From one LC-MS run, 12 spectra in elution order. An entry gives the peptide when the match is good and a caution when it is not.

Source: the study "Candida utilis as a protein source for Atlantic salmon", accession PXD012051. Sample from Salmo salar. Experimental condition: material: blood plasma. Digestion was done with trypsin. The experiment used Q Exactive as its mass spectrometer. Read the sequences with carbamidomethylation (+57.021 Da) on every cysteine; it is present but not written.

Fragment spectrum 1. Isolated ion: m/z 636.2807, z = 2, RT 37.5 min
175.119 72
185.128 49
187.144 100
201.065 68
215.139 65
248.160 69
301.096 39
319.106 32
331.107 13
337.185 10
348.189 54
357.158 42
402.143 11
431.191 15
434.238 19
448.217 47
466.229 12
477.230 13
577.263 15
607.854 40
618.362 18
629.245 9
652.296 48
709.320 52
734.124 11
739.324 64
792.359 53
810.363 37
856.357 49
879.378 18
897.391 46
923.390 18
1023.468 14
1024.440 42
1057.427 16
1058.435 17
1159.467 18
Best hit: ITCSASGEW[+31.9898]TK 85%
PTMs: dioxidation on W9
Theoretical neutral mass: 1270.5500 Da
Bond coverage: 7 of 10
Ions assigned:
248.16  y2 +TK
466.23  y3 +W[+31.9898]
652.30  y5 +GE
739.32  y6 +S
810.36  y7 +A
897.39  y8 +S
1057.43  y9 +C
215.14  b2 +IT
448.22  y3-H2O
577.26  y4-H2O
792.36  y7-H2O
879.38  y8-H2O
357.16  b3-H2O
187.14  a2
301.10  internal-CSA-H2O
319.11  internal-CSA
1058.44  y9 isotope

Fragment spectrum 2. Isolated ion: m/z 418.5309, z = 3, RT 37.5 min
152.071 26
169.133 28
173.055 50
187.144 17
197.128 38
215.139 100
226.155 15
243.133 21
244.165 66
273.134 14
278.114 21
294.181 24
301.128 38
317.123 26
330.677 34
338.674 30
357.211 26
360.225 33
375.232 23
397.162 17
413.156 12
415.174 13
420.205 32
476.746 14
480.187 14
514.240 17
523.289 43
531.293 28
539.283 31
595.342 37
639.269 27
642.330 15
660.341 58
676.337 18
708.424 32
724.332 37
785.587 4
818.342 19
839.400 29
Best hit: GDEIYH[+15.9949]YNVK 65%
Ions assigned:
360.23  y3 +NVK
523.29  y4 +Y
676.34  y5 +H[+15.9949]
338.67  y5++
839.40  y6 +Y
420.21  y6++
476.75  y7++ +I
173.06  b2 +GD
480.19  internal-YH[+15.9949]Y

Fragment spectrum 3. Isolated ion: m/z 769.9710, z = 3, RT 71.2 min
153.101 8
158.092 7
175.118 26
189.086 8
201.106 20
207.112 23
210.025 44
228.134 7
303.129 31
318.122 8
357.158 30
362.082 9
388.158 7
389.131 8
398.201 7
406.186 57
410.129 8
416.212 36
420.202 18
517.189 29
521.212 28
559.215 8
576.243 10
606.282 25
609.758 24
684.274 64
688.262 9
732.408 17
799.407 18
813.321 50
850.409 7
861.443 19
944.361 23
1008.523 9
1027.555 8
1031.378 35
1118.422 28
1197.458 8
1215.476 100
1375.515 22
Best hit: STNLCPMQCPSSMEYDACR selected as M+1 99%
PTMs: only the fixed ones
Theoretical neutral mass: 2305.8894 Da
Bond coverage: 14 of 18
Organism: Salmo salar
Ions assigned:
175.12  y1 +R
406.19  y3 +AC
521.21  y4 +D
684.27  y5 +Y
813.32  y6 +E
944.36  y7 +M
1031.38  y8 +S
1118.42  y9 +S
1215.48  y10 +P
1375.52  y11 +C
688.26  y11++
189.09  b2 +ST
303.13  b3 +N
416.21  b4 +L
576.24  b5 +C
158.09  y1-NH3
318.12  y2-NH3
1197.46  y10-H2O
398.20  b4-H2O
559.22  b5-NH3
228.13  internal-NL
357.16  internal-PMQ
389.13  internal-CPM
517.19  internal-CPMQ

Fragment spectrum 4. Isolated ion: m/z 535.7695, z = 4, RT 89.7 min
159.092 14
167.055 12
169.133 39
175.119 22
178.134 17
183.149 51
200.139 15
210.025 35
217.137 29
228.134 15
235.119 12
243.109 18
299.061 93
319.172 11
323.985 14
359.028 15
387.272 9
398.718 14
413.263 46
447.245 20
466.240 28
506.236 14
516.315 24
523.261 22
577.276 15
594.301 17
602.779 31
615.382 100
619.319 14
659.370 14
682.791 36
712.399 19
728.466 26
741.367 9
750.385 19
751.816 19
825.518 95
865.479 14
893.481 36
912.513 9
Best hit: SDMNSEIQNILPHAEAIQK selected as M+2 55%
Ions assigned:
659.37  y6
398.72  y7++ +H
893.48  y8 +P
447.25  y8++

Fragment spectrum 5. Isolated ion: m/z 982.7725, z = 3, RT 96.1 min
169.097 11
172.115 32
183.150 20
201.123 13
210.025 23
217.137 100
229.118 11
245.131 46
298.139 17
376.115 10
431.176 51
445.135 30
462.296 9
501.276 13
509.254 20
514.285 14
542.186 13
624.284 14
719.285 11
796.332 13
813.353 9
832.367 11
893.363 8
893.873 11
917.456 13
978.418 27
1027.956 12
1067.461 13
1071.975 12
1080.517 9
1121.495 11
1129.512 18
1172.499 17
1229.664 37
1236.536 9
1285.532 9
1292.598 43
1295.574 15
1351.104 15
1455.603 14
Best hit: MIIDESNSVGLCGLSWDRDGDDSTSSK selected as M+2 85%
PTMs: only the fixed ones
Theoretical neutral mass: 2943.2862 Da
Bond coverage: 11 of 26
Organism: Salmo salar
Ions assigned:
509.25  y5
624.28  y6 +D
796.33  y8 +GD
1067.46  y10 +RD
1455.60  y13 +SWD
813.35  y15++ +GL
893.36  y16++ +C
978.42  y18++ +GL
1027.96  y19++ +V
1236.54  y23++
245.13  b2 +MI
719.29  y13-H2O++
1285.53  y24-NH3++
217.14  a2
893.87  y16++ isotope

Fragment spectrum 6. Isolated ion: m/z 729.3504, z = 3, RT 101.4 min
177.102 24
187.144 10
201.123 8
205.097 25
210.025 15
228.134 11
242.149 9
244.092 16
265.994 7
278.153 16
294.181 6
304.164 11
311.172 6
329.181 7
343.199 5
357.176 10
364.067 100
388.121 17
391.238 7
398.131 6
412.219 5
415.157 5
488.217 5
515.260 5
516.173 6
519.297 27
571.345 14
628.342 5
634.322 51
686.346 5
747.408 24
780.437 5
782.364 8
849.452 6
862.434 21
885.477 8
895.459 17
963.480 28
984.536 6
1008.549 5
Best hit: GFVQTIQDNGYTDIN[+0.9840]GALMK 90%
PTMs: deamidation on N15
Theoretical neutral mass: 2185.0361 Da
Bond coverage: 9 of 19
Organism: Salmo salar
Ions assigned:
278.15  y2 +MK
391.24  y3 +L
519.30  y5 +GA
634.32  y6 +N[+0.9840]
747.41  y7 +I
862.43  y8 +D
963.48  y9 +T
205.10  b2 +GF
304.16  b3 +V
515.26  b5-H2O
628.34  b6-H2O
177.10  a2
228.13  internal-VQ
242.15  internal-IQ
244.09  internal-QD
311.17  internal-VQT-H2O
329.18  internal-VQT
343.20  internal-QTI
357.18  internal-IQD
415.16  internal-QDNG

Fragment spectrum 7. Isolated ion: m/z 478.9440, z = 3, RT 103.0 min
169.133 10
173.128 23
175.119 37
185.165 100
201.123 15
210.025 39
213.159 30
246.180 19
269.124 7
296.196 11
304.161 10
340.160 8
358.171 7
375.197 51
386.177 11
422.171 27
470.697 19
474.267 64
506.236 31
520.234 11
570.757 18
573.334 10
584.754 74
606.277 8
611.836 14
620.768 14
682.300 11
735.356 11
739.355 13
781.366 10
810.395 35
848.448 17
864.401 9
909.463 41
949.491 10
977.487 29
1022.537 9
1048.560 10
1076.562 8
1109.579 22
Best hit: LVLSIVALNDEVK + a sodium ion in place of a proton (+21.982 Da) (site open) 90%
Organism: Salmo salar
Ions assigned:
246.18  y2 +VK
739.36  y6
810.40  y7 +A
909.46  y8 +V
1022.54  y9 +I
1109.58  y10 +S
611.84  y11++ +L
213.16  b2 +LV
185.17  a2

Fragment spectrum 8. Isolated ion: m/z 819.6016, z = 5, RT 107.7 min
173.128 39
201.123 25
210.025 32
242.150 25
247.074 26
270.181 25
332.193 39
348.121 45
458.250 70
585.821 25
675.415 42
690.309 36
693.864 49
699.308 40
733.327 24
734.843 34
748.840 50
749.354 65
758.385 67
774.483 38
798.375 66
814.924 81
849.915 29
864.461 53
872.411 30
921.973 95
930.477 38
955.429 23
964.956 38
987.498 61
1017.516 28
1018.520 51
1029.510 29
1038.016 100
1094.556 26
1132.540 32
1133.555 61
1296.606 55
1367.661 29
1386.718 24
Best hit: LSNVNQMEHGETGVVFYLTMDVLETDCHVVSKKNAK selected as M+1 90%
PTMs: only the fixed ones
Theoretical neutral mass: 4091.9755 Da
Bond coverage: 16 of 35
Organism: Salmo salar
Ions assigned:
332.19  y3 +NAK
675.42  y6 +SKK
774.48  y7 +V
585.82  y10++ +CHV
1386.72  y12 +TD
693.86  y12++
758.39  y13++ +E
814.92  y14++ +L
864.46  y15++ +V
921.97  y16++ +D
987.50  y17++ +M
1038.02  y18++ +T
1094.56  y19++ +L
201.12  b2 +LS
699.31  b13++
748.84  b14++ +V
798.38  b15++ +V
1029.51  y18-NH3++
690.31  b13-H2O++
173.13  a2
247.07  internal-MD
348.12  internal-TMD

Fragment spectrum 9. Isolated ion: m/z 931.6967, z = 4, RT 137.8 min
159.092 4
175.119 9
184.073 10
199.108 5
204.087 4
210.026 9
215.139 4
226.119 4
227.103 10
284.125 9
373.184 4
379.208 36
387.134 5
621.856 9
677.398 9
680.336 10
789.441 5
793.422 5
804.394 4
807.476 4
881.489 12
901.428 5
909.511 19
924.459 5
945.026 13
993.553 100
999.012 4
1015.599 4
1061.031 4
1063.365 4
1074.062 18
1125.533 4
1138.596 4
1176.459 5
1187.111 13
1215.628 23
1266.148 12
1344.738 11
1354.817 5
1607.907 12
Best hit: WVDDECEEITGP[+15.9949]ECPAGFIRPPLIMLSVDGFR selected as M+2 65% or W[+15.9949]VDDECEEITGPECPAGFIRPPLIMLSVDGFR selected as M+2 25%
Organism: Salmo salar
Ions assigned for the first candidate:
175.12  y1 +R
379.21  y3 +GF
680.34  y6 +SVD
793.42  y7 +L
924.46  y8 +M
1344.74  y12
909.51  y16++
945.03  y17++ +A
993.55  y18++ +P
1063.37  b8
1176.46  b9 +I
373.18  a3
215.14  internal-IT
226.12  internal-PAG
387.13  internal-ECP
159.09  imm W

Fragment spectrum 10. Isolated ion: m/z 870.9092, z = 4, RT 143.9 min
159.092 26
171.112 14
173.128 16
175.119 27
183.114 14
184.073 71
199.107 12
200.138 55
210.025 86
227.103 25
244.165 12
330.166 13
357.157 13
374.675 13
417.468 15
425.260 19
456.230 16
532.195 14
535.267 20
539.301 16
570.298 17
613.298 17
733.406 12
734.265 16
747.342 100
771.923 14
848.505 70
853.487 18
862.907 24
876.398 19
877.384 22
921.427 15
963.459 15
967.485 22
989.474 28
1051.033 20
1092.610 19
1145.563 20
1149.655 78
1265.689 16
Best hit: NLGGASVWTLDMDDFSGAFCADGPFPLVNHLR selected as M+1 55%
Ions assigned:
175.12  y1 +R
425.26  y3 +HL
539.30  y4 +N
848.51  y7 +PLV
1092.61  y9 +PF
1149.66  y10 +G
200.14  a2
330.17  internal-TLD
159.09  imm W

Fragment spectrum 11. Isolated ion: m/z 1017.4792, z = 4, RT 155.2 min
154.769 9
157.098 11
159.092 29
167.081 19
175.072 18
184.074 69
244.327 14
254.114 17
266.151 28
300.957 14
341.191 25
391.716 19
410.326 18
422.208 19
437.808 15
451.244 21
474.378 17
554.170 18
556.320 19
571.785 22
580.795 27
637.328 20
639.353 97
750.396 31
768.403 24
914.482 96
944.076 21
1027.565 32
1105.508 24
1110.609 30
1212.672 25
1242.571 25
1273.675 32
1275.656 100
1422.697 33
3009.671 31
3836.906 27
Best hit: SSPSVLFTHYTNLYCDDTWENLFTM[+15.9949]LFQGLQGHK selected as M+1 55%
Ions assigned:
341.19  y3 +GHK
639.35  y6 +GLQ
914.48  y8 +FQ
1027.57  y9 +L
1275.66  y11 +TM[+15.9949]
1422.70  y12 +F
768.40  y13++ +L
175.07  b2 +SS
750.40  y7-NH3
1110.61  y10-CH4SO
254.11  b3-H2O
159.09  imm W

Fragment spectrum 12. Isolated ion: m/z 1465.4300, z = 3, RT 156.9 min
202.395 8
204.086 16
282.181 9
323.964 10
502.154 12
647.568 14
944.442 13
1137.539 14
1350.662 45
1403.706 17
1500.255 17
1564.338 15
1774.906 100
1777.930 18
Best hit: LAPLADNMQAQLKPLAENMQAQLKPLVDNVQAQMEDLFR selected as M+2 25% or LAPLADNMQAQLKPLAEN[+0.9840]MQAQLKPLVDNVQAQMEDLFR selected as M+1 20% or LAPLADNMQAQLKPLAENMQAQ[+0.9840]LKPLVDNVQAQMEDLFR selected as M+1 5% or LAPLADNMQAQLKPLAENMQ[+0.9840]AQLKPLVDNVQAQMEDLFR selected as M+1 5%
Ions assigned for the first candidate:
1137.54  y9
1350.66  y11 +NV
1774.91  y15
282.18  b3 +LAP